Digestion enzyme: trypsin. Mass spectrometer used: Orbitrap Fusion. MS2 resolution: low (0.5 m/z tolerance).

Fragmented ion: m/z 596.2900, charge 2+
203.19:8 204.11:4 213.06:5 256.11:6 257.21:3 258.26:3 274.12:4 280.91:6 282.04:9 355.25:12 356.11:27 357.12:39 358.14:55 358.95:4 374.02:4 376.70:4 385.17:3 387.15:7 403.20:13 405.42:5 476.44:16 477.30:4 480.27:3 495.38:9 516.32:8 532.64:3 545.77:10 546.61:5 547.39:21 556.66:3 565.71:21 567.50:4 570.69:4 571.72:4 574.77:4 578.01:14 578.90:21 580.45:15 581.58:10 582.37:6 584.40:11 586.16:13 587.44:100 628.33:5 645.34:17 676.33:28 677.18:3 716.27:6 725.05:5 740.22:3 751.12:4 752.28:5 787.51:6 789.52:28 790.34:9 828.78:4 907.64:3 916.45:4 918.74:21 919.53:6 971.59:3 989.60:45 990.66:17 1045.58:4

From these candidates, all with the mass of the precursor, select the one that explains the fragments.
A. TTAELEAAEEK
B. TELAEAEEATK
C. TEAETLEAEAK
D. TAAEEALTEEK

A, namely TTAELEAAEEK. b and y ions matched: 18 for A, 2 for B, 6 for C and 5 for D.

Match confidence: 99%
Ion assignments: b2 203.19, b3-H2O 256.11, b4-H2O 385.17, b4 403.20, y3 405.42, y4 476.44, y4 isotope 477.30, y9++ 495.38, b5 516.32, y10++ 545.77, y5 547.39, prec-H2O++ 587.44, b6 645.34, y6 676.33, y6 isotope 677.18, b8 787.51, y7 789.52, y7 isotope 790.34, b9 916.45, y8 918.74, y9-H2O 971.59, y9 989.60, y9 isotope 990.66, b10 1045.58